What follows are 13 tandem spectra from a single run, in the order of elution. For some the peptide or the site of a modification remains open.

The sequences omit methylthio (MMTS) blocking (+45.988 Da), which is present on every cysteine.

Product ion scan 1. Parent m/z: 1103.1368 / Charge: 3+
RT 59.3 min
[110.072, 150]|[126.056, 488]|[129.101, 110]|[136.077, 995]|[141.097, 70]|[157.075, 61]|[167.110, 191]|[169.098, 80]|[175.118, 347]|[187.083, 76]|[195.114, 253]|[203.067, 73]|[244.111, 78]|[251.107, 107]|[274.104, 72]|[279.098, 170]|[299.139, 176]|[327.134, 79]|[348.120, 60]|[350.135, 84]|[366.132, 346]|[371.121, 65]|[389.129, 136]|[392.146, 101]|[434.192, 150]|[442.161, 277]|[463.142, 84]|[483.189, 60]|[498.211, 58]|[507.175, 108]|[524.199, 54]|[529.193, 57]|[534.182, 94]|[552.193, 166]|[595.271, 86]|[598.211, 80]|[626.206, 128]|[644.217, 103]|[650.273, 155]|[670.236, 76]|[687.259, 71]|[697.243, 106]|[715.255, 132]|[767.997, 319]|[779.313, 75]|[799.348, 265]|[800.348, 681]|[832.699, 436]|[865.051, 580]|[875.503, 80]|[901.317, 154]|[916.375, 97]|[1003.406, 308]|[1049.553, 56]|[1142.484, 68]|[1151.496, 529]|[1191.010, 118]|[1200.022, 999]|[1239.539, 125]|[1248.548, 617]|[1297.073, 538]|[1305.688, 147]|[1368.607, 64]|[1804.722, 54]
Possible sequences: {"SDYYDAPPPPPTSDYSSVEHVSHESESGDR": "near certain"}
PTMs: none
Calculated mass: 3306.3861 Da
Error: +0.7 ppm
Identified fragments:
ion	m/z
imm. H	110.072
imm. Y	136.077
int AP	169.098
y1	175.118
int PP	195.114
b2	203.067
int ESG	274.104
int DY	279.098
int YY-CO	299.139
int YY	327.134
b3-H2O	348.120
int YDA	350.135
b3	366.132
int ESGD	389.129
int DYY	442.161
b4	529.193
int PPPTSD	595.271
b5-H2O	626.206
b5	644.217
y6	650.273
a6	687.259
b6-H2O	697.243
b6	715.255
y7	779.313
y8	916.375
y9	1003.406
y21-H2O^2+	1142.484
y21^2+	1151.496
y22-H2O^2+	1191.010
y22^2+	1200.022
y11	1239.539
y23^2+	1248.548
y24^2+	1297.073

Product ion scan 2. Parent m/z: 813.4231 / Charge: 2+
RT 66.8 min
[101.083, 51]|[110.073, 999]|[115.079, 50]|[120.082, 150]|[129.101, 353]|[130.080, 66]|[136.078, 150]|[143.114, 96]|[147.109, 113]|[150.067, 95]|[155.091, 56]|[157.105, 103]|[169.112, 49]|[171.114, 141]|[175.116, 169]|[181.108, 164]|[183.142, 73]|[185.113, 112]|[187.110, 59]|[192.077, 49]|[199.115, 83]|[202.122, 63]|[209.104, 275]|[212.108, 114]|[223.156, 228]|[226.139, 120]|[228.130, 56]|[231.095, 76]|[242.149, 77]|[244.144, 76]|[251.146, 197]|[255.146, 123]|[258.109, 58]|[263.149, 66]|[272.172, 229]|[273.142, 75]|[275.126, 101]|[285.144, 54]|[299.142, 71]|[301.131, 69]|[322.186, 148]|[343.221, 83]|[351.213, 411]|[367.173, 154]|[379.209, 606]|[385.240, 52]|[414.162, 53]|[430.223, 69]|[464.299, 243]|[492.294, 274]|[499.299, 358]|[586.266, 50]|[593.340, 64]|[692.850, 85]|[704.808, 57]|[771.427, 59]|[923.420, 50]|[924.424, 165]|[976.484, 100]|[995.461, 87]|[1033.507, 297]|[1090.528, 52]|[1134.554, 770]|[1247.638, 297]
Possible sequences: {"GIAHITGGGFTDNIPR": "near certain"}
PTMs: none
Calculated mass: 1624.8322 Da
Error: -0.3 ppm
Identified fragments:
ion	m/z
imm. H	110.073
imm. F	120.082
b2	171.114
int AH-CO	181.108
int AH	209.104
b3	242.149
y2-NH3	255.146
y2	272.172
int IAH	322.186
a4	351.213
b4	379.209
a5	464.299
b5	492.294
y4	499.299
b6	593.340
y13^2+	692.850
y9	976.484
y10	1033.507
y11	1134.554
y12	1247.638

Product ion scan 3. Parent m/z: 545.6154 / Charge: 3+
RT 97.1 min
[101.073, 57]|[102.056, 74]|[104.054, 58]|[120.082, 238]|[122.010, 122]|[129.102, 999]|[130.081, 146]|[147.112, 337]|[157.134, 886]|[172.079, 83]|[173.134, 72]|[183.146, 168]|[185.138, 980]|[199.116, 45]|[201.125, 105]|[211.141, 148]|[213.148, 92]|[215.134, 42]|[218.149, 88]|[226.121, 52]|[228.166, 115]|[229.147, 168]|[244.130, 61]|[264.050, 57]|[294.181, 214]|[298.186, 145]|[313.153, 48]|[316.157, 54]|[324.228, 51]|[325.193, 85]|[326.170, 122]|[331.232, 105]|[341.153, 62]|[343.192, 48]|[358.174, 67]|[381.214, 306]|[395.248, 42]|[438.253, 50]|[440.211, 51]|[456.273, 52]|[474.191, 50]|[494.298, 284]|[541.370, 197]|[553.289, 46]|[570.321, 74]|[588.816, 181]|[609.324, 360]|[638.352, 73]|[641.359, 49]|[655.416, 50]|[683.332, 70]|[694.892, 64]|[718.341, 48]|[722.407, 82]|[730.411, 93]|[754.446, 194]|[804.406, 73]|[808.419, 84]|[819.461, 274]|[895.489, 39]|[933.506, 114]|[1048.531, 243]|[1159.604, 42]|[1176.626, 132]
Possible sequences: {"MKELESLCNPIIAK": "toss-up", "MKELESICNPIIAK": "toss-up"}
Identified fragments (best match):
ion	m/z
imm. M	104.054
y1-H2O	129.102
y1	147.112
y2-NH3	201.125
y2	218.149
b5^2+	316.157
y3	331.232
y5	541.370
y6	655.416
b6	718.341
y7	804.406

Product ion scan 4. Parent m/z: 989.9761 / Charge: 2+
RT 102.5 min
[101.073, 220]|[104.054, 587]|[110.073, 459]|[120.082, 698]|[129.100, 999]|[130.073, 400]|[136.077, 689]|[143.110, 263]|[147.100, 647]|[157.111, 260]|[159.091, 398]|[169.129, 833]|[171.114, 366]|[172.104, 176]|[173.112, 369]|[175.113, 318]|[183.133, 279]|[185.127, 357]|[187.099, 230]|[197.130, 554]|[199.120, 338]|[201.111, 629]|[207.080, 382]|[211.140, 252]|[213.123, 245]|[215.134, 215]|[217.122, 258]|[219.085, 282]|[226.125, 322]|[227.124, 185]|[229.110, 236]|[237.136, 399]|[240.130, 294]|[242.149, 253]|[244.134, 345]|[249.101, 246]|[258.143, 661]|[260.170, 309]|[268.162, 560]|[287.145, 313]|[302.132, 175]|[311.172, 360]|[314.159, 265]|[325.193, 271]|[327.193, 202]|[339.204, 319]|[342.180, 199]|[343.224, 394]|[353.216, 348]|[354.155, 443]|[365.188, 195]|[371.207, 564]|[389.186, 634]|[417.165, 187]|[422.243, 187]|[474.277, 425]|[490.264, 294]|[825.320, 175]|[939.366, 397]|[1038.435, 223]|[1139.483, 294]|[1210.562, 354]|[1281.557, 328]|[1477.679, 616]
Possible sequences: {"MSLGLPVAATVNCADNTGAK": "very likely"}
PTMs: only the fixed ones
Calculated mass: 1977.9322 Da
Error: +2.7 ppm
Identified fragments:
ion	m/z
imm. M	104.054
y3-NH3	258.143
b4	389.186
y5	490.264
y8	825.320
y9	939.366
y10	1038.435
y11	1139.483
y13	1281.557
y15	1477.679

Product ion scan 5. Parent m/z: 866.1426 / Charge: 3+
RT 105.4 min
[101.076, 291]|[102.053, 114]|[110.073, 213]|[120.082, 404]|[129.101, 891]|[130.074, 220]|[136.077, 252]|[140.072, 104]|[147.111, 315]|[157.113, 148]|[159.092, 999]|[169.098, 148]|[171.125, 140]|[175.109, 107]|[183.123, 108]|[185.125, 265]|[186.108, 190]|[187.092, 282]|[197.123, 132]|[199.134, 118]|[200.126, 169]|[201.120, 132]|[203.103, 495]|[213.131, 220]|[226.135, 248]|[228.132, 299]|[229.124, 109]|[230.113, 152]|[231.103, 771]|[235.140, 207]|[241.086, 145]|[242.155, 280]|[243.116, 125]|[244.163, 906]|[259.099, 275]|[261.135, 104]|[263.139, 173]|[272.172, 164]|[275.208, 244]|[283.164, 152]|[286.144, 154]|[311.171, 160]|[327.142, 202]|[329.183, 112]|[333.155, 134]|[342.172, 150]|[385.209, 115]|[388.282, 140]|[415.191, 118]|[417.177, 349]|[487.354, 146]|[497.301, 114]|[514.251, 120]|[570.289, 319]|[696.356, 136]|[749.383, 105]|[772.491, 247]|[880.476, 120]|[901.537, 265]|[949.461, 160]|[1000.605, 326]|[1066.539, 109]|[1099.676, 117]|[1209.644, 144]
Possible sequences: {"TEWLDGKHVVFGQVVEGLDVIKK": "very likely"}
PTMs: none
Calculated mass: 2595.4061 Da
Error: -0.0 ppm
Identified fragments:
ion	m/z
imm. H	110.073
imm. F	120.082
y1-H2O	129.101
y1	147.111
imm. W	159.092
a2	203.103
y2	275.208
int FGQ	333.155
int VVEG	385.209
b3	417.177
y4	487.354
b13^2+	749.383
y7	772.491
y8	901.537
b8-H2O	949.461
y9	1000.605
b9	1066.539
y10	1099.676

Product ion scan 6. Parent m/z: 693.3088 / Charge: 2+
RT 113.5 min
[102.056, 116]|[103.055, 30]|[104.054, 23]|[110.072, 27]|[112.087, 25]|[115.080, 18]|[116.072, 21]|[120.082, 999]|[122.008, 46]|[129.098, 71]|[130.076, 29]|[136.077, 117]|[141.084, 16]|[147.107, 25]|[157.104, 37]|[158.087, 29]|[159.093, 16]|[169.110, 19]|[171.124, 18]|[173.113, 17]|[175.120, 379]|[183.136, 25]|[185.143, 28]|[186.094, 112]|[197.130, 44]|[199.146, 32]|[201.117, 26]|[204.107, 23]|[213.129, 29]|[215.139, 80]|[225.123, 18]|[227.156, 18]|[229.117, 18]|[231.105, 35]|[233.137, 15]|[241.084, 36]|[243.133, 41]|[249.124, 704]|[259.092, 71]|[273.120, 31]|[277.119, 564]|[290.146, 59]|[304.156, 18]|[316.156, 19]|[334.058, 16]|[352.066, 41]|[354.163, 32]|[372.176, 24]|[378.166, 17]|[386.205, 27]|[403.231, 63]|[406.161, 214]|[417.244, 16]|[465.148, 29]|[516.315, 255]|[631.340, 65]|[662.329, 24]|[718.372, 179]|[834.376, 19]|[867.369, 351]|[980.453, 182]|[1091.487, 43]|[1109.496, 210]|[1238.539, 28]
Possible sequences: {"FEELCSDLLDR": "near certain"}
PTMs: only the fixed ones
Calculated mass: 1384.6003 Da
Error: +2.0 ppm
Identified fragments:
ion	m/z
imm. E	102.056
imm. R-NH3	112.087
imm. F	120.082
y1	175.120
int EL-CO	215.139
int EL-H2O	225.123
int DL	229.117
int EE-H2O	241.084
int EL	243.133
a2	249.124
int EE	259.092
y2-NH3	273.120
b2	277.119
y2	290.146
int CSD	352.066
int EEL-H2O	354.163
int EEL	372.176
a3	378.166
y3-NH3	386.205
y3	403.231
b3	406.161
int LCSD	465.148
y4	516.315
y5	631.340
y6	718.372
y7	867.369
y8	980.453
y9-H2O	1091.487
y9	1109.496
y10	1238.539

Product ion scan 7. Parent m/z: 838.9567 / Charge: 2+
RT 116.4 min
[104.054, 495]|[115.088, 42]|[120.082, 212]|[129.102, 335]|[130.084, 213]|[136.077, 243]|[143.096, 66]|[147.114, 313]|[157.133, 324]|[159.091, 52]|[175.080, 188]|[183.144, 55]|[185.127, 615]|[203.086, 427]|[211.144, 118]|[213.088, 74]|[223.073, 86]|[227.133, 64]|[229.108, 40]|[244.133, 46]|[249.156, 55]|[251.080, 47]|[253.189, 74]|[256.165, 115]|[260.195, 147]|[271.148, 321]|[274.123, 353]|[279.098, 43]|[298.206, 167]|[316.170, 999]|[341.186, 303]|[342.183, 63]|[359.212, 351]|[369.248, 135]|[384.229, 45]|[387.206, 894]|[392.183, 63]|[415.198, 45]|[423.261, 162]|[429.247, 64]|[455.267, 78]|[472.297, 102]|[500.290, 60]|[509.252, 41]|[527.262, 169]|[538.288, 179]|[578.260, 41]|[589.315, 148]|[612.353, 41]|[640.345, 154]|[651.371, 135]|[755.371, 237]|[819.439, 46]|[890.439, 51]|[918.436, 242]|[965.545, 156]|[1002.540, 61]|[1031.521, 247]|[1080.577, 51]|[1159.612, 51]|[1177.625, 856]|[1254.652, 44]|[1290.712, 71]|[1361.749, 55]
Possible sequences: {"LAMAIPDKWIDYLK": "near certain"}
PTMs: none
Calculated mass: 1675.9008 Da
Error: -1.1 ppm
Identified fragments:
ion	m/z
imm. M	104.054
y1-H2O	129.102
y1-NH3	130.084
imm. Y	136.077
y1	147.114
a2	157.133
imm. W	159.091
b2	185.127
int AM	203.086
int IP	211.144
int PD	213.088
y2	260.195
int AMA	274.123
int DY	279.098
b3	316.170
a4	359.212
b4	387.206
int IDY	392.183
int WID	415.198
y3	423.261
a5	472.297
b5	500.290
int PDKW	527.262
y4	538.288
int WIDY	578.260
y9^2+	589.315
int PDKWI	640.345
y5	651.371
int PDKWID	755.371
y6-H2O	819.439
y7	965.545
y8	1080.577
y9-H2O	1159.612
y9	1177.625
b11	1254.652
y10	1290.712
y11	1361.749

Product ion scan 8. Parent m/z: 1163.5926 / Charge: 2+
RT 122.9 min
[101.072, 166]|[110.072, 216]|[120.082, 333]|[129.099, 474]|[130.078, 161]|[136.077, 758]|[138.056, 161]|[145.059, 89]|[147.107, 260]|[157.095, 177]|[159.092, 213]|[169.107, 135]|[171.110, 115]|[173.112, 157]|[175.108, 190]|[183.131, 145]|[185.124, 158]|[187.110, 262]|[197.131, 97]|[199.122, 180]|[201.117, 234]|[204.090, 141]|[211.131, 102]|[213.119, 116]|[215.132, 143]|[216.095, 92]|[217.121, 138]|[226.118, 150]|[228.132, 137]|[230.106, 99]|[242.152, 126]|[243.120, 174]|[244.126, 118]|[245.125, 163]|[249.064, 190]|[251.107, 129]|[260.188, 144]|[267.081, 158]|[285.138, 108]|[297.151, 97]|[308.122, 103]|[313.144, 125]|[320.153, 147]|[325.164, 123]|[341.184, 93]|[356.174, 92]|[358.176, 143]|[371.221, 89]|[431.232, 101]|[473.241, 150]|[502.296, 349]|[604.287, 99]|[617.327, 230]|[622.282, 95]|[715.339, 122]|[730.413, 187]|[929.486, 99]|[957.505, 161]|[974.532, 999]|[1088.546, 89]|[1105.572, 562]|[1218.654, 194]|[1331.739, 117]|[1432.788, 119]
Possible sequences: {"VGYSSQGSGATLIMPFLDNQLK": "very likely"}
PTMs: none
Calculated mass: 2325.1675 Da
Error: +1.4 ppm
Identified fragments:
ion	m/z
imm. Q	101.072
imm. F	120.082
imm. Y	136.077
b2	157.095
int GYS	308.122
int PFLD	473.241
y4	502.296
y5	617.327
b6	622.282
int PFLDNQ	715.339
y6	730.413
y8-NH3	957.505
y8	974.532
y9-NH3	1088.546
y9	1105.572
y10	1218.654
y11	1331.739
y12	1432.788

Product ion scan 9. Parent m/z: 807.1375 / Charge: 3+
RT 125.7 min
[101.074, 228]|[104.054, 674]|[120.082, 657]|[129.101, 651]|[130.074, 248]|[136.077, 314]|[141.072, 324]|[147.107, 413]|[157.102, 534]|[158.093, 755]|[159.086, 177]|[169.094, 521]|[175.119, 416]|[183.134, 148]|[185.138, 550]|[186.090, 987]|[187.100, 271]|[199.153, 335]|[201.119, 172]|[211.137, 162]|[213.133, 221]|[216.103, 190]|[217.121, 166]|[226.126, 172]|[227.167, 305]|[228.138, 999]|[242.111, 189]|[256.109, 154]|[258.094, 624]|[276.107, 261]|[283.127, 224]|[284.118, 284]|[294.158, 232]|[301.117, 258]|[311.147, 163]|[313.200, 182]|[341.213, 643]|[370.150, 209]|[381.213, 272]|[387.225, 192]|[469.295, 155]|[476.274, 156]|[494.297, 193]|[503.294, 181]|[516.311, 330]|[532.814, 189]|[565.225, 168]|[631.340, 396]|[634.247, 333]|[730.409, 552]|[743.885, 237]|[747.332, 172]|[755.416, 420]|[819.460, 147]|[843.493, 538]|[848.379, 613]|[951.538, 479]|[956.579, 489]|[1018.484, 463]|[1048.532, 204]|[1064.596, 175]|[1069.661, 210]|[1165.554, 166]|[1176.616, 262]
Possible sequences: {"RQIVNSGPVIASQLLLVDEVIR": "very likely"}
PTMs: none
Calculated mass: 2418.3958 Da
Error: -2.1 ppm
Identified fragments:
ion	m/z
y1-NH3	158.093
y1	175.119
int SGP	242.111
b9^2+	476.274
y4	516.311
b10^2+	532.814
y5	631.340
y6	730.409
b7	755.416
y7	843.493
b9	951.538
y8	956.579
y9	1069.661

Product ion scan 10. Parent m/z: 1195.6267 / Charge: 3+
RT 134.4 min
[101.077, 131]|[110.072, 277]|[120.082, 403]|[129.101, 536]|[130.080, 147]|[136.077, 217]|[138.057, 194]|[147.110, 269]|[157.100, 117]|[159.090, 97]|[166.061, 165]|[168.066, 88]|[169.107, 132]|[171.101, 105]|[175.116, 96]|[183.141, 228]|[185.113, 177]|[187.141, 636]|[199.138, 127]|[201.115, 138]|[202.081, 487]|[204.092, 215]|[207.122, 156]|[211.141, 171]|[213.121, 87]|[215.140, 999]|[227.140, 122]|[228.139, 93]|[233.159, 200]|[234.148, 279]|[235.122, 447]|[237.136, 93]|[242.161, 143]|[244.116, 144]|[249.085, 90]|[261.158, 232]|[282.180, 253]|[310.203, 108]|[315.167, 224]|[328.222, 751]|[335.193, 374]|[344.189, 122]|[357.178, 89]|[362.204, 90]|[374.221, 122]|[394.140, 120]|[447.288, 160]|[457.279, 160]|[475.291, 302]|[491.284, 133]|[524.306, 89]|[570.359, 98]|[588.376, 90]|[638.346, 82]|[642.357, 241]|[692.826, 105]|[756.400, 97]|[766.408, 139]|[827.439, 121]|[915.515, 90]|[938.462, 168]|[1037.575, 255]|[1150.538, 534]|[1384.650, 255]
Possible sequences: {"TLLFLQDNGSLKPLAIELSFPHPDGDQFGVTSK": "very likely"}
PTMs: none
Calculated mass: 3583.8562 Da
Error: +0.6 ppm
Identified fragments:
ion	m/z
imm. H	110.072
imm. F	120.082
y1-H2O	129.101
y1	147.110
a2	187.141
b2	215.140
y2	234.148
y5-H2O^2+	237.136
int LF	261.158
int PLA	282.180
b3	328.222
y3	335.193
int LQD	357.178
b4-H2O	457.279
b4	475.291
y5	491.284
int PLAIE	524.306
b5-H2O	570.359
b5	588.376
y6	638.346
y13^2+	692.826
y7	766.408
y9	938.462
y11	1150.538
y13	1384.650

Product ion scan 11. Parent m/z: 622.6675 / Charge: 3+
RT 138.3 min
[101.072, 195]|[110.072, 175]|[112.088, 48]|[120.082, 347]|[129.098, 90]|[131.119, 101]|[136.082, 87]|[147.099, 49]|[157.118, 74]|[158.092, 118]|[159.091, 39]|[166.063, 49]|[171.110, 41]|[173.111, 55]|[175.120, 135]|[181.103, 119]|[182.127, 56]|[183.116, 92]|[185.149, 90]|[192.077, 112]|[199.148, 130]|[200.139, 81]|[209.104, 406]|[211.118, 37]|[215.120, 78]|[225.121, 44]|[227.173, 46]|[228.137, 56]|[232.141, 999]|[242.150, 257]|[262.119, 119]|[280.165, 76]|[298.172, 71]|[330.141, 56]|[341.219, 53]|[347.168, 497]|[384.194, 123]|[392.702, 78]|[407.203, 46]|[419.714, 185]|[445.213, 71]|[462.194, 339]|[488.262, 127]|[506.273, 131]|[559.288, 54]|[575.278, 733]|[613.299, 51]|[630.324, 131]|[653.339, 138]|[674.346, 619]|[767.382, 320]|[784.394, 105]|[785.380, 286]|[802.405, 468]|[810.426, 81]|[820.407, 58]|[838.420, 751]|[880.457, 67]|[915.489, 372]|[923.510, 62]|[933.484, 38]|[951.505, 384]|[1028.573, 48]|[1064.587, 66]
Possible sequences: {"AHPTVFNALLQVLDDGR": "near certain"}
PTMs: none
Calculated mass: 1864.9795 Da
Error: +0.6 ppm
Identified fragments:
ion	m/z
imm. Q	101.072
imm. H	110.072
imm. R-NH3	112.088
imm. F	120.082
y1-NH3	158.092
y1	175.120
b2	209.104
int LL	227.173
y2	232.141
int LQ	242.150
int FN	262.119
y3-NH3	330.141
int LQV	341.219
y3	347.168
b7^2+	384.194
y7-H2O^2+	392.702
b4	407.203
b8^2+	419.714
y4	462.194
b5-H2O	488.262
b5	506.273
int PTVFN	559.288
y5	575.278
int PTVFNA	630.324
b6	653.339
y6	674.346
b7	767.382
y7-H2O	784.394
y7-NH3	785.380
y7	802.405
a8	810.426
b8-H2O	820.407
b8	838.420
y8	915.489
a9	923.510
b9-H2O	933.484
b9	951.505
y9	1028.573
b10	1064.587

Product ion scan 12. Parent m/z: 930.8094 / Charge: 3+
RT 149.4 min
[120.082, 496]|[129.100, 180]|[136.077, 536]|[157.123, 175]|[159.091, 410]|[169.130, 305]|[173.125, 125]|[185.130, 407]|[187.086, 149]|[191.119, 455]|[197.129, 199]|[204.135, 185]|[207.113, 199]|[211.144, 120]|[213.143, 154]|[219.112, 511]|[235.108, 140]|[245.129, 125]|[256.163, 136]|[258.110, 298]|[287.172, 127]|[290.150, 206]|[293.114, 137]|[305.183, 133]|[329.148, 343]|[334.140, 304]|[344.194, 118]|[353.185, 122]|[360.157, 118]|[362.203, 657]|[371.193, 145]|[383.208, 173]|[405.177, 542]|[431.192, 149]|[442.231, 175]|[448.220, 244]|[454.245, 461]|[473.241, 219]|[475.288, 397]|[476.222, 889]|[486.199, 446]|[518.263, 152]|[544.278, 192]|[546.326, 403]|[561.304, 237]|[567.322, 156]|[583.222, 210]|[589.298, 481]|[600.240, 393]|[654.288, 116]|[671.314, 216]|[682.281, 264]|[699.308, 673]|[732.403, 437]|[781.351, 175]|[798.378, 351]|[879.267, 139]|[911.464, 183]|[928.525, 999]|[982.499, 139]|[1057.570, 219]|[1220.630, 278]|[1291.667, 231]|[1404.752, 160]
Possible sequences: {"AFADAIPSWDNVVIAYEPVWAIGTGK": "near certain"}
PTMs: none
Calculated mass: 2789.4065 Da
Error: -0.0 ppm
Identified fragments:
ion	m/z
imm. F	120.082
imm. Y	136.077
imm. W	159.091
int AI	185.130
a2	191.119
int PV	197.129
y2	204.135
int AY-CO	207.113
int IP	211.144
b2	219.112
int AY	235.108
int ADA	258.110
y3-H2O	287.172
b3	290.150
int YE	293.114
y3	305.183
int DNV	329.148
int FAD	334.140
y4-H2O	344.194
y4	362.203
int ADAI	371.193
int PVW	383.208
b4	405.177
int PVWA	454.245
y5	475.288
int PSWD	486.199
y6	546.326
a6	561.304
b6	589.298
int PSWDN	600.240
int PSWDNV	699.308
y7	732.403
y9	928.525
y10	1057.570
y11	1220.630
y12	1291.667
y13	1404.752

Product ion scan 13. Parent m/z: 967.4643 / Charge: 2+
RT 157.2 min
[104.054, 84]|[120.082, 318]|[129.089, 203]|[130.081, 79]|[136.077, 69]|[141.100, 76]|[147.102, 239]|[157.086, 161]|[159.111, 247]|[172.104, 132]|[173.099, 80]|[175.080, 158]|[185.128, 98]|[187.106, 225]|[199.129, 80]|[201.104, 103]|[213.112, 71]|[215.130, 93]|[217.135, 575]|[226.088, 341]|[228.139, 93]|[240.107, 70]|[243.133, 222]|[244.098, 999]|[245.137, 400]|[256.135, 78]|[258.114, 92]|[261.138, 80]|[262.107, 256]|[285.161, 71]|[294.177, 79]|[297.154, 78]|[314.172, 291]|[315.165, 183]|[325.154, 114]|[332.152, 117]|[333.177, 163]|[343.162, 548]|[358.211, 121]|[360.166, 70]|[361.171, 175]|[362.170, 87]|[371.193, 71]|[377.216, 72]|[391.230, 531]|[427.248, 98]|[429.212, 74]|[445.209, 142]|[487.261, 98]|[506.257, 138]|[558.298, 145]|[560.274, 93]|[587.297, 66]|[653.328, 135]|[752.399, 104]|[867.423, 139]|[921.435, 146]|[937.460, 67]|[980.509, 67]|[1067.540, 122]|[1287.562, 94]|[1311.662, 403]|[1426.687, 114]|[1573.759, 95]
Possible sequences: {"SSSVFDPFSIDVFDPFK": "near certain"}
PTMs: none
Calculated mass: 1932.9145 Da
Error: -0.3 ppm
Identified fragments:
ion	m/z
imm. F	120.082
b3	262.107
y2	294.177
a4	333.177
b4-H2O	343.162
b4	361.171
int VFD	362.170
y3	391.230
y4	506.257
int PFSID	560.274
y5	653.328
y6	752.399
y7	867.423
y8	980.509
y9	1067.540
y11	1311.662
y12	1426.687
y13	1573.759

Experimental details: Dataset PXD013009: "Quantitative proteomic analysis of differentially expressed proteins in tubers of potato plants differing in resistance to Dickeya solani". Origin (species): Solanum tuberosum. The sample: material: tuber tissue. Digestion was done with trypsin. Recorded on Q Exactive.